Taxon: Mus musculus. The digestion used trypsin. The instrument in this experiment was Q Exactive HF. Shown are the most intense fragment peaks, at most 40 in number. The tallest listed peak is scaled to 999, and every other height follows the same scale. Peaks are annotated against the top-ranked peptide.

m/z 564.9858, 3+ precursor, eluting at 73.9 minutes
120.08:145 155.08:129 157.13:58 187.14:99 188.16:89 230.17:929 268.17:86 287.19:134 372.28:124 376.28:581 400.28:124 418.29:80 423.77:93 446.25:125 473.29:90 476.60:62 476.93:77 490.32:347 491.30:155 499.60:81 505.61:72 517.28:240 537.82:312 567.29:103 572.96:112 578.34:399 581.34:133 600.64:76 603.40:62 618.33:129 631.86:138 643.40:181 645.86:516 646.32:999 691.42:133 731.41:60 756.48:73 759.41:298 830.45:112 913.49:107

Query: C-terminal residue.
K, that is, lysine.

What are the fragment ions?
[(646.32, "b4"), (230.17, "whole tag"), (376.28, "y1"), (578.34, "y3"), (759.41, "b5"), (517.28, "b3"), (491.30, "y2"), (691.42, "y4"), (618.33, "a4"), (446.25, "b2"), (830.45, "b6"), (913.49, "b7-H2O"), (473.29, "y2-H2O"), (731.41, "a5")]

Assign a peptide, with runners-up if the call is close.
(tmt)-SEAELATALSDK(tmt) (prob. 0.99)

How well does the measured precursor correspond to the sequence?
Calculated m/z 564.9855 implies an error of +0.5 ppm.

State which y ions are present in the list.
y1, y2, y3 and y4.

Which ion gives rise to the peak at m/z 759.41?
m/z 759.41, ion b5, the first 5 residues (SEAEL), charge 1+.

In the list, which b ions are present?
b2, b3, b4, b5 and b6.